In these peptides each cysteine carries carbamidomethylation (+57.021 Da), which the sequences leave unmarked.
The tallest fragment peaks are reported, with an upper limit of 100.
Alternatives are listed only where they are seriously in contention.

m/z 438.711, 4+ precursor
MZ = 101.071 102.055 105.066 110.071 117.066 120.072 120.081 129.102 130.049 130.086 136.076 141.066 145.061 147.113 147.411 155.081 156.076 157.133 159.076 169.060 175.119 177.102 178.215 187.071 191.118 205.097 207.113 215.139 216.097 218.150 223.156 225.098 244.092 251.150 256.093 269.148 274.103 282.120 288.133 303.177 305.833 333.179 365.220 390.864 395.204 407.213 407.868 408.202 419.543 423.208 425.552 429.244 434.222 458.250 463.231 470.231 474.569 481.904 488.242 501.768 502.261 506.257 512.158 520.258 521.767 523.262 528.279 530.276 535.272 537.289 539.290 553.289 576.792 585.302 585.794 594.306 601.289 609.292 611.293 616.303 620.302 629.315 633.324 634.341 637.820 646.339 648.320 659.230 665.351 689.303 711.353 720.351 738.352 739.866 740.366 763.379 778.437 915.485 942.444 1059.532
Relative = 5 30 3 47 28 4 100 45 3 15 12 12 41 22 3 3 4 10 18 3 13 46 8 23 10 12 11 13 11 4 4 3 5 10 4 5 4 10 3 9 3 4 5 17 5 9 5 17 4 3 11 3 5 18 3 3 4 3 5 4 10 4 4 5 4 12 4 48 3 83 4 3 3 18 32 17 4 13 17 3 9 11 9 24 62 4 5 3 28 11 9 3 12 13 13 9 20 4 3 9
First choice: SGEGFSQGSHLQPHQR
ID confidence: very strong
Modifications: none
Chemical formula: C73H110N26O25
Calculated mass: 1750.8135 Da
Bond coverage: 13 of 15
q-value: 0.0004
Observed mass: 1750.815 Da
Specificity: one end was not made by the enzyme
Fragment assignments:
* 175.119 = y1 +R
* 303.177 = y2 +Q
* 537.289 = y4 +PH
* 269.148 = y4++
* 665.351 = y5 +Q
* 333.179 = y5++
* 778.437 = y6 +L
* 915.485 = y7 +H
* 458.250 = y7++
* 305.833 = y7+++
* 501.768 = y8++ +S
* 1059.532 = y9 +G
* 530.276 = y9++
* 594.306 = y10++ +Q
* 637.820 = y11++ +S
* 425.552 = y11+++
* 711.353 = y12++ +F
* 474.569 = y12+++
* 739.866 = y13++ +G
* 145.061 = b2 +SG
* 274.103 = b3 +E
* 423.208 = y3-NH3
* 520.258 = y4-NH3
* 648.320 = y5-NH3
* 521.767 = y9-NH3++
* 585.302 = y10-H2O++
* 585.794 = y10-NH3++
* 629.315 = y11-NH3++
* 256.093 = b3-H2O
* 117.066 = a2
* 159.076 = int GE-CO
* 169.060 = int GE-H2O
* 177.102 = int GF-CO
* 187.071 = int GE
* 205.097 = int GF
* 216.097 = int SQ
* 223.156 = int HL-CO
* 225.098 = int SH
* 244.092 = int GEG
* 251.150 = int HL
* 282.120 = int GSH
* 395.204 = int GSHL
* 101.071 = imm. Q
* 102.055 = imm. E
* 110.071 = imm. H
* 120.081 = imm. F
* 740.366 = y13++ isotope

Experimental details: Experimental condition: run type: standard; material: synthetic tryptic peptide pool. Fragmentation: HCD; instrument: Orbitrap Fusion ETD. These are synthetic peptides, not a digest.